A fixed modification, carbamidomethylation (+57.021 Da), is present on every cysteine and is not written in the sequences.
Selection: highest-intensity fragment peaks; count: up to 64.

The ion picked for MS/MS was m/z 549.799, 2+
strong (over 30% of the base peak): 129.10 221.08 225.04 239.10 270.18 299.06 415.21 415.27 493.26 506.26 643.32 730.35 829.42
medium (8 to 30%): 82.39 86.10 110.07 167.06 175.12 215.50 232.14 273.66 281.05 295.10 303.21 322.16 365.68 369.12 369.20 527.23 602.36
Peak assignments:
175.12: y1 +R
232.14: y2 +G
369.20: y3 +H
506.26: y4 +H
643.32: y5 +H
322.16: y5^2
730.35: y6 +S
365.68: y6^2
829.42: y7 +V
415.21: y7^2
493.26: y9^2 +GV
270.18: b3 +LGV
86.10: imm L/I
110.07: imm H
Top hit: LGVVSHHHGR (confidence 99%)
Monoisotopic mass: 1097.5843 Da; Explained intensity: 45%; Backbone bonds with an ion: 8 of 9; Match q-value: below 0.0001; Protein: RCK C-terminal domain-containing protein (FRAAL4524, Q0RH67); Measured neutral mass: 1097.583 Da; Order not fixed by the main ion series: G2-V3

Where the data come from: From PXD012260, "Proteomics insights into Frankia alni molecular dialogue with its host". Organism: Frankia alni ACN14a. Sample conditions: strain: ACN14a. The protease used was trypsin. Spectra were acquired on Q Exactive.